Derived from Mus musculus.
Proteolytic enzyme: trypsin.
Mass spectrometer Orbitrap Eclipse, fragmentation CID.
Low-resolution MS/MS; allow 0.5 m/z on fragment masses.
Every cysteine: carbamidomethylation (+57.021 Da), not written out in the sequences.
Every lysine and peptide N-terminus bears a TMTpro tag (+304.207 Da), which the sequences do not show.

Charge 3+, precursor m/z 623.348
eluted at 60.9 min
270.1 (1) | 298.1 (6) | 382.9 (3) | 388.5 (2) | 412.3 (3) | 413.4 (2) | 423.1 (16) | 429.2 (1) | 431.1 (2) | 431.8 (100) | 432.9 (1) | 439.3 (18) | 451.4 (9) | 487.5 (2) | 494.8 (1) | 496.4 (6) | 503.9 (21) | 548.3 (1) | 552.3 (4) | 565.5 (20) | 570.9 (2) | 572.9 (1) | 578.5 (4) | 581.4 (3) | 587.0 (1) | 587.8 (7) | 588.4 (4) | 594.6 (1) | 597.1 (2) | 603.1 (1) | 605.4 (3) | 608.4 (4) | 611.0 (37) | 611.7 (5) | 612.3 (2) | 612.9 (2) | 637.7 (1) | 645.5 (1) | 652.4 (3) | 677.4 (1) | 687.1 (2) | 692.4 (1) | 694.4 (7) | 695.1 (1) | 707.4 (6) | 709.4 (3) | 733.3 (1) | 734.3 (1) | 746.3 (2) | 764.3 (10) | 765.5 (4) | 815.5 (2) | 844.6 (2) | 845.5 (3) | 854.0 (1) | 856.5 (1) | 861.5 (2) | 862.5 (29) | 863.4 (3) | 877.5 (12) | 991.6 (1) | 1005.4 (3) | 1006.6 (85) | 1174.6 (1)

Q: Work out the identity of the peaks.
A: y1 at 451.4 | y2 at 565.5 | y3 at 694.4 | y5 at 862.5 | y5^2 at 431.8 | y6^2 at 496.4 | y8^2 at 581.4 | b3 at 578.5 | b4 at 707.4 | b5 at 764.3 | b6 at 877.5 | b6^2 at 439.3 | b7 at 1006.6 | b7^2 at 503.9 | b8^2 at 552.3 | b9^2 at 587.8 | b10^2 at 652.4 | b11^2 at 709.4 | y5-H2O at 844.6 | y5-NH3 at 845.5 | y5 M+1 at 863.4

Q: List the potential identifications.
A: SSVEGLEPAENK [0.99]